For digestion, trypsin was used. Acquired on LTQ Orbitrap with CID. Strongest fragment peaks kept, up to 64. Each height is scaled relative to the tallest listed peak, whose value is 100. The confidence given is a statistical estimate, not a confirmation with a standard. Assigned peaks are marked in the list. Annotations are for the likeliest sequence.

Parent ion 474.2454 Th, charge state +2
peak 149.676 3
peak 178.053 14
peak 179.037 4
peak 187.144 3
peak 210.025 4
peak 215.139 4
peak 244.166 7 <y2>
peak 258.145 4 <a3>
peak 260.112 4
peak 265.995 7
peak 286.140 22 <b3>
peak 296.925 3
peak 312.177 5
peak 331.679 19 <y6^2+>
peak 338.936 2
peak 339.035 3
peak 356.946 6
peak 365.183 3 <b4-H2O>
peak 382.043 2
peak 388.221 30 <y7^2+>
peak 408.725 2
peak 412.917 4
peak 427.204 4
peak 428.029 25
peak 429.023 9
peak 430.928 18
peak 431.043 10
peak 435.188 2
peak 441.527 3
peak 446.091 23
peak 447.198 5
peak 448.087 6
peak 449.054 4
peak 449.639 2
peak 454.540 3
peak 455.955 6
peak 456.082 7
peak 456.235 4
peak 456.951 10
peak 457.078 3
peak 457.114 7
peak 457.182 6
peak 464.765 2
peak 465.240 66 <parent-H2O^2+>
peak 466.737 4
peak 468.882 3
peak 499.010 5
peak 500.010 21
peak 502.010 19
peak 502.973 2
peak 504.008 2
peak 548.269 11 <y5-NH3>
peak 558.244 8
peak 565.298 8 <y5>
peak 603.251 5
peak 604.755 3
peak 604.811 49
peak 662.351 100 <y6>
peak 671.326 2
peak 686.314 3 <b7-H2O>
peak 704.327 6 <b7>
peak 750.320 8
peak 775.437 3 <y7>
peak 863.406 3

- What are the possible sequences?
  GDLPSSFPK
Reliability: 0.95

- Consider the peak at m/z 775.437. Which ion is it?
  Identity of m/z 775.437: y7 - the last 7 residues (LPSSFPK), charge 1+.

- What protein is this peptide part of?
  GNAT family N-acetyltransferase (HH313_002662, A0ABD7A3W1), residues 140 to 148 (not unique: other genes encoding it, 13).